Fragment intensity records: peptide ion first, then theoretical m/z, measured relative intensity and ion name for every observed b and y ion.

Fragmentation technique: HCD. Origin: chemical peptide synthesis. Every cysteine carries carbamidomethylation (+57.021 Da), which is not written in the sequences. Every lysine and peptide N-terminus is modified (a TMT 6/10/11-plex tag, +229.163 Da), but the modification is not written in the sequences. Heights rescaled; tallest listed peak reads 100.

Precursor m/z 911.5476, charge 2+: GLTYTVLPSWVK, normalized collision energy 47
287.192	100	b1
376.276	72	y1
400.276	77	b2
475.344	31	y2
501.323	81	b3
661.423	10	y3
664.387	54	b4
765.434	63	b5
845.508	16	y5
864.503	17	b6
958.592	2	y6
977.587	6	b7

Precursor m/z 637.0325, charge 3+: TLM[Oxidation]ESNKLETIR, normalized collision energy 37
175.119	100	y1
288.203	8	y2
331.218	38	b1
389.251	42	y3
444.302	29	b2
494.821	8	y6 2+
518.293	8	y4
551.843	12	y7 2+
595.359	38	y8 2+
631.377	21	y5
639.860	12	b7 2+
659.880	17	y9 2+
696.402	4	b8 2+
720.380	8	b4
760.923	8	b9 2+
789.940	4	y11 2+
811.447	12	b10 2+
867.989	8	b11 2+
1189.710	4	y8

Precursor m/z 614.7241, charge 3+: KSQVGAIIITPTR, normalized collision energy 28
175.119	25	y1
294.218	6	b1 2+
337.734	6	b2 2+
373.219	12	y3
401.763	38	b3 2+
451.297	56	b4 2+
474.267	12	y4
479.808	25	b5 2+
515.326	62	b6 2+
571.869	100	b7 2+
587.351	31	y5
628.411	88	b8 2+
684.953	38	b9 2+
700.435	31	y6
735.476	38	b10 2+
834.527	6	b12 2+
884.556	6	y8
941.578	19	y9

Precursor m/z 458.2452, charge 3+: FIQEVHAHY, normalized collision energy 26
182.081	31	y1
264.122	26	y4 2+
313.656	26	y5 2+
319.140	41	y2
377.239	43	b1
378.177	2	y6 2+
390.177	25	y3
490.323	86	b2
492.279	29	b6 2+
527.236	62	y4
527.798	29	b7 2+
596.327	31	b8 2+
618.381	57	b3
626.305	29	y5
747.424	100	b4
755.347	33	y6
846.492	33	b5
883.406	5	y7
983.551	7	b6
1054.588	18	b7

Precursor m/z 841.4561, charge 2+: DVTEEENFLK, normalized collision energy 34
345.197	98	b1
376.276	100	y1
444.266	44	b2
489.360	37	y2
545.313	26	b3
636.428	24	y3
674.356	36	b4
750.471	29	y4
803.398	34	b5
879.514	22	y5
932.441	29	b6
1008.556	18	y6
1046.484	33	b7
1137.599	11	y7
1193.552	24	b8
1238.647	20	y8
1306.636	15	b9
1337.715	12	y9

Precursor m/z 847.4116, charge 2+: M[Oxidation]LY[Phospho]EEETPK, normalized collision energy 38
376.276	18	y1
377.206	16	b1
473.328	100	y2
490.290	4	b2
574.376	19	y3
703.419	8	y4
733.319	2	b3
832.461	6	y5
862.362	1	b4
961.504	4	y6
991.405	1	b5
1120.447	2	b6
1204.534	3	y7
1221.495	1	b7
1317.618	3	y8

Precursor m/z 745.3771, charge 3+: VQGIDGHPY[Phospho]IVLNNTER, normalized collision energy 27
175.119	4	y1
329.239	2	b1
457.297	1	b2
468.759	18	b7 2+
517.285	1	b8 2+
627.403	2	b4
633.295	4	y5
638.800	5	b9 2+
649.811	100	y10 2+
695.342	5	b10 2+
718.340	2	y11 2+
742.430	16	b5
746.379	9	y6
746.851	22	y12 2+
799.451	7	b6
801.418	2	b12 2+
804.364	1	y13 2+
845.448	3	y7
936.510	25	b7
958.532	2	y8
1298.614	9	y10

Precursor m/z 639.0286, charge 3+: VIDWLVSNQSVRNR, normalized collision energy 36
175.119	24	y1
289.162	7	y2
329.239	24	b1
380.215	8	y6 2+
437.236	6	y7 2+
442.323	12	b2
480.752	15	y8 2+
530.286	7	y9 2+
557.350	95	b3
586.828	8	y10 2+
631.363	7	y5
679.868	100	y11 2+
737.381	14	y12 2+
743.429	76	b4
793.924	29	y13 2+
813.962	10	b12 2+
856.513	50	b5
870.983	24	b13 2+
873.465	7	y7
955.581	13	b6
960.497	12	y8

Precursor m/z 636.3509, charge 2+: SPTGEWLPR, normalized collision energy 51
175.119	83	y1
272.172	82	y2
317.202	100	b1
385.256	10	y3
414.255	2	b2
515.303	17	b3
571.335	24	y4
572.324	52	b4
700.378	5	y5
701.367	78	b5
757.399	5	y6
858.447	4	y7
887.446	3	b6
955.500	5	y8